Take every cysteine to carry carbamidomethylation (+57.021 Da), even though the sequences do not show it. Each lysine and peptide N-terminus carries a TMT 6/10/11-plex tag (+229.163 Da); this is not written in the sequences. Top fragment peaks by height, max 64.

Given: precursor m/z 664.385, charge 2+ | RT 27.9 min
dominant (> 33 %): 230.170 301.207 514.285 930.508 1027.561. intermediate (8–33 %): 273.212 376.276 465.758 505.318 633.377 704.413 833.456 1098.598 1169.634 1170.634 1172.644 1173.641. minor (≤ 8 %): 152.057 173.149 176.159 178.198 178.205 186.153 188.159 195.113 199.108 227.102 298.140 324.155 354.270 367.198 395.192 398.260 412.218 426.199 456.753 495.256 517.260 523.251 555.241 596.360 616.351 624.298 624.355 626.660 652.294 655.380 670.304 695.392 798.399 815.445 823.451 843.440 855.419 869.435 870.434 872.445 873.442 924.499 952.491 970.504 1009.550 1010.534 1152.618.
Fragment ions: 376.276 y1, 505.318 y2, 633.377 y3, 704.413 y4, 833.456 y5, 930.508 y6, 465.758 y6 2+, 1027.561 y7, 514.285 y7 2+, 301.207 b1, 398.260 b2, 624.355 b4, 695.392 b5, 823.451 b6, 952.491 b7, 616.351 y3-NH3, 815.445 y5-H2O, 456.753 y6-H2O 2+, 1009.550 y7-H2O, 1010.534 y7-NH3, 273.212 a1, 596.360 a4, 924.499 a7, 655.380 parent-H2O 2+, 195.113 internal PP, 199.108 internal PE-CO, 227.102 internal PE, 298.140 internal PEA, 324.155 internal PPE, 395.192 internal PPEA, 426.199 internal PEAQ, 523.251 internal PPEAQ, 555.241 internal PEAQE, 652.294 internal PPEAQE, 230.170 intact tag
Ranking:
#1 APPEAQEK (confidence 99%)
Molecular formula: C53[13C]8H100N12[15N]2O18; Calculated mass: 1326.7549 Da; Bond coverage: 7 of 7; Species: Mus musculus; Precursor neutral mass: 1326.755 Da; Stretches of unproven order: none

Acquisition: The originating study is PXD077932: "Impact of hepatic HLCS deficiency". The sample was prepared from Mus musculus. Recorded for this sample: run type: fraction series; material: liver; genotype: Hlcs floxed; time: 24 h fasted; tmt mix: eGFP-injected control and iCre-injected Hlcs liver knockout; fraction: 19. Peptides were generated by digestion with trypsin. Setup: Orbitrap Fusion Lumos, HCD.